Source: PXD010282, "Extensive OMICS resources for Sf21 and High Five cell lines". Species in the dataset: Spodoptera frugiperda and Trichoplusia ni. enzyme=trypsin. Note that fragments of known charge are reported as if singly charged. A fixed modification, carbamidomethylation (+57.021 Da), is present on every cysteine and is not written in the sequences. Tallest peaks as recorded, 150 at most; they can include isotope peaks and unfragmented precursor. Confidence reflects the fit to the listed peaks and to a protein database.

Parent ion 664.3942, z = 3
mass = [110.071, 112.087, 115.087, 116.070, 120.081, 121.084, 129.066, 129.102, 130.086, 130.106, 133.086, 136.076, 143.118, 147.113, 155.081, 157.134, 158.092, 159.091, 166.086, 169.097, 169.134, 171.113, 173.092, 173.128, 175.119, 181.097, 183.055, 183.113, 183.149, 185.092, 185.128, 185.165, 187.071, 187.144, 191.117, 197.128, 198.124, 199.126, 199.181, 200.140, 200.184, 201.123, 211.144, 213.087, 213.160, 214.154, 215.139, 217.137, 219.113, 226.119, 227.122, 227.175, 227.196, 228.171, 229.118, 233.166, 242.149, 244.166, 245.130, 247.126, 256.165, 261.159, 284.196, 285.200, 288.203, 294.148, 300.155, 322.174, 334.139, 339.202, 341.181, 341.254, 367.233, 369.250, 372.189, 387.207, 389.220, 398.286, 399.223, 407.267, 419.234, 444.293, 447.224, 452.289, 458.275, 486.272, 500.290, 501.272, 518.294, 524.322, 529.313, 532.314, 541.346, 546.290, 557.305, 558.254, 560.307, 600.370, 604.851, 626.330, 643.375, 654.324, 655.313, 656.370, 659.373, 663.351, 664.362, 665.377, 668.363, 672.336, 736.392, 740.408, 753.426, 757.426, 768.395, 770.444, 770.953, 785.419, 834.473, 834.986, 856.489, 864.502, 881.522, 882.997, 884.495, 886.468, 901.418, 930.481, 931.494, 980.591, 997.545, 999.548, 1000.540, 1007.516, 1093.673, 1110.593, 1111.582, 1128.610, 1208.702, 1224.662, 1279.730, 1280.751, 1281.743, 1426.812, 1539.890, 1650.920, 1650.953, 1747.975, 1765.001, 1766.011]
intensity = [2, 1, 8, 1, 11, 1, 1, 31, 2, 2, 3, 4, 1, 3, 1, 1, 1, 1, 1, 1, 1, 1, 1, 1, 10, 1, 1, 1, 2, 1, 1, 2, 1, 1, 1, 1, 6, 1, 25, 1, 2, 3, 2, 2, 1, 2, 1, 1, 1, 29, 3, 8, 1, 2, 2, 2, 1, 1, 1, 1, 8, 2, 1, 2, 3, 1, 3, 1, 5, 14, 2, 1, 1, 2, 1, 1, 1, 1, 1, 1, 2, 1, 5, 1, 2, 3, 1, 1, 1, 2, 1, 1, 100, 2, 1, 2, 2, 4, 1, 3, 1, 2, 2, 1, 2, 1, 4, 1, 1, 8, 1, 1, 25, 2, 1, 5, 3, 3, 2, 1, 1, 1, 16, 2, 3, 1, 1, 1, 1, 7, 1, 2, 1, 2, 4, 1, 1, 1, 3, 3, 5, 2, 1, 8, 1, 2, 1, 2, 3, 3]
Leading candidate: ILPQLFADLVKPDPGLVR (0.99)
Molecular formula: C94H155N23O24
Theoretical neutral mass: 1990.1615 Da
Intensity explained: 70%
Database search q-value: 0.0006
Precursor neutral mass: 1990.161 Da
Peak labels: 112.087 -> immonium R-17, 120.081 -> immonium F, 121.084 -> immonium F iso1, 143.118 -> internal GL-28, 155.081 -> internal PG, 158.092 -> y1-17, 171.113 -> internal GL, 175.119 -> y1, 183.149 -> internal LP-28, 185.092 -> internal PD-28, 185.165 -> internal LV-28, 187.071 -> internal AD, 191.117 -> internal FA-28, 198.124 -> internal PQ-28, 199.126 -> internal PQ-28 iso1, 199.181 -> a2, 200.184 -> a2 iso1, 201.123 -> internal DL-28, 211.144 -> internal LP, 213.087 -> internal PD, 213.160 -> internal LV, 214.154 -> internal QL-28, 219.113 -> internal FA, 226.119 -> internal PQ, 227.122 -> internal PQ iso1, 227.175 -> b2, 228.171 -> internal VK, 229.118 -> internal DL, 233.166 -> internal LF-28, 242.149 -> internal QL, 261.159 -> internal LF, 300.155 -> internal ADL, 334.139 -> internal FAD, 339.202 -> internal LPQ, 341.181 -> internal KPD, 341.254 -> internal LVK, 367.233 -> internal PGLV, 389.220 -> internal QLF, 399.223 -> internal ADLV, 444.293 -> y4, 447.224 -> internal LFAD, 452.289 -> b4, 486.272 -> internal PQLF, 524.322 -> y5-17, 541.346 -> y5, 557.305 -> internal PQLFA, 604.851 -> y11^2, 656.370 -> y6, 672.336 -> internal PQLFAD, 736.392 -> y7-17, 753.426 -> y7, 770.444 -> y14^2, 834.473 -> y15^2, 864.502 -> y8-17, 881.522 -> y8, 882.997 -> y16^2, 980.591 -> y9, 1093.673 -> y10, 1208.702 -> y11, 1279.730 -> y12, 1426.812 -> y13, 1539.890 -> y14, 1650.920 -> y15-17, 1747.975 -> y16-17, 1765.001 -> y16, 1766.011 -> y16 iso1